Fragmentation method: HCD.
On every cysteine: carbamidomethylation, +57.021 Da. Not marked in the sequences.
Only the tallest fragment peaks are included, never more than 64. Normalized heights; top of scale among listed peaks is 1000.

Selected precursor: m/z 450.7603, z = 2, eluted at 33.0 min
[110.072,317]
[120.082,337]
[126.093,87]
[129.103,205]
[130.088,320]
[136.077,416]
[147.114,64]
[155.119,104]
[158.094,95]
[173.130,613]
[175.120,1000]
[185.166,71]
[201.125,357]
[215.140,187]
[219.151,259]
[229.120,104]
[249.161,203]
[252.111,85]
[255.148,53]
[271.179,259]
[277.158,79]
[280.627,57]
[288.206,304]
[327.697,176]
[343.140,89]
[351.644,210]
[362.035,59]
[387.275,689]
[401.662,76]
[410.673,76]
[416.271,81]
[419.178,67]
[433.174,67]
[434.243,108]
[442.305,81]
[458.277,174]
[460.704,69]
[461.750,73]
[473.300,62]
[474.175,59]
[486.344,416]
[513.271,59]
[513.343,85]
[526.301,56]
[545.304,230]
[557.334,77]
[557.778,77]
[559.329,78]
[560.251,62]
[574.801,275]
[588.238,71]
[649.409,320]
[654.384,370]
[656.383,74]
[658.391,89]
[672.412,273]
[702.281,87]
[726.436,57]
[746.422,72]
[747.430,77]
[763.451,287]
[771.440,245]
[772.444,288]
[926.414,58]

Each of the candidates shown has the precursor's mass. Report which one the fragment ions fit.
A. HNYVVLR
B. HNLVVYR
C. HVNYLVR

Answer: A
b and y ions matched in the spectrum: 7 for A, 4 for B and 3 for C.

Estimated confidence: 99%
Fragment annotation: {"110.07": "immonium H", "136.08": "immonium Y", "158.09": "y1-NH3", "175.12": "y1", "252.11": "b2", "271.18": "y2-NH3", "288.21": "y2", "387.28": "y3", "486.34": "y4", "649.41": "y5", "746.42": "y6-NH3", "763.45": "y6"}